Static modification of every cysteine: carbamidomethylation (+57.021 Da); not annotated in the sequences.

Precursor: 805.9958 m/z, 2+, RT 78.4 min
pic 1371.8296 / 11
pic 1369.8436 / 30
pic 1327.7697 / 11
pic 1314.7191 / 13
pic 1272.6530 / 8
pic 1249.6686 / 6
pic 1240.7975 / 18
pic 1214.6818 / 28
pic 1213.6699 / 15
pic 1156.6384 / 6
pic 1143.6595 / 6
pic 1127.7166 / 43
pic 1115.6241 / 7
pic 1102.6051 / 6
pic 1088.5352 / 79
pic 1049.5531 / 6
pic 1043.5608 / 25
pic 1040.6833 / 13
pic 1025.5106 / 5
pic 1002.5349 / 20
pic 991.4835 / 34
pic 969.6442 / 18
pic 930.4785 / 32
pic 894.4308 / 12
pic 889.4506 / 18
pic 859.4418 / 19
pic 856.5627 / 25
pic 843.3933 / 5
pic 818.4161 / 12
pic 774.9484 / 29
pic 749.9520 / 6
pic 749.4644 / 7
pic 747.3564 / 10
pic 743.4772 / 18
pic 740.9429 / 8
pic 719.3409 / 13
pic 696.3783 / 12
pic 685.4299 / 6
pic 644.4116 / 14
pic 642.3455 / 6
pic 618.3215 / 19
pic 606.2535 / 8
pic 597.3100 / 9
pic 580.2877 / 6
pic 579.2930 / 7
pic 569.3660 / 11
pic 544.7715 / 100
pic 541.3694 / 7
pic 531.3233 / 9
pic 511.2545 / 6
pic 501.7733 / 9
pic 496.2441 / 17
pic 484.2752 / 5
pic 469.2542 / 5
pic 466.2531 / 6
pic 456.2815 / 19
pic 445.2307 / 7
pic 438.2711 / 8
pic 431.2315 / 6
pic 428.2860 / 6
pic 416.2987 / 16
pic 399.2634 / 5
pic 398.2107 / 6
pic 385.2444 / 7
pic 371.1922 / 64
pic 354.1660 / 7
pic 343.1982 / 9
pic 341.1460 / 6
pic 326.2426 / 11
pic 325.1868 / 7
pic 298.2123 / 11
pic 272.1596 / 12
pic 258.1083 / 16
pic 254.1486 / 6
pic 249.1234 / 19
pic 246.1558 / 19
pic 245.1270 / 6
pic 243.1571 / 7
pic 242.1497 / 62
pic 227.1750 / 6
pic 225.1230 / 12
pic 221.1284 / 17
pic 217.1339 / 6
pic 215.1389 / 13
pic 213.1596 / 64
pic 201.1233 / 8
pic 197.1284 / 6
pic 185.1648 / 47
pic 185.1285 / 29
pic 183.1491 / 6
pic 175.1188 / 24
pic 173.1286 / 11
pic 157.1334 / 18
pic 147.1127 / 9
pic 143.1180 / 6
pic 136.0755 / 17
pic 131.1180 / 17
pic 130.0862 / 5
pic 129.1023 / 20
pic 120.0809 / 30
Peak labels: 175.1188 y1 +R | 416.2987 y3 +KL | 531.3233 y4 +D | 644.4116 y5 +I | 743.4772 y6 +V | 856.5627 y7 +L | 969.6442 y8 +L | 1040.6833 y9 +A | 1127.7166 y10 +S | 1240.7975 y11 +I | 1369.8436 y12 +E | 685.4299 y12^2+ | 242.1497 b2 +IQ | 371.1922 b3 +E | 484.2752 b4 +I | 642.3455 b6 +SA | 740.9429 y13-NH3^2+ | 225.1230 b2-NH3 | 354.1660 b3-NH3 | 343.1982 a3 | 254.1486 ISA-H2O internal | 272.1596 ISA internal | 326.2426 LLV internal | 385.2444 ISAL internal
Potential peptides:
1. IQEISALLVIDKLR (confidence 0.99)
Precursor error: +0.2 ppm; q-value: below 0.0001; Precursor neutral mass: 1609.977 Da
Likely interfering peptide: ALLTGLLAYVQANHK, charge 2, m/z 806.47; its peaks: 147.1127 y1 | 185.1285 b2 | 298.2123 b3 | 399.2634 b4 | 456.2815 b5 | 469.2542 y4 | 569.3660 b6 | 597.3100 y5 | 696.3783 y6 | 859.4418 y7 | 930.4785 y8 | 1043.5608 y9 | 1213.6699 y11 | 1314.7191 y12

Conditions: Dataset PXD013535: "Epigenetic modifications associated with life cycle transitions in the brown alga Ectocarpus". Organism(s): Ectocarpus siliculosus. Experimental condition: strain: Ec32; material: histones from isolated nuclei; extract: acid-extracted histones, SDS-PAGE gel band, protease digest. Digestion protease: trypsin. Measured on Q Exactive HF-X (HCD).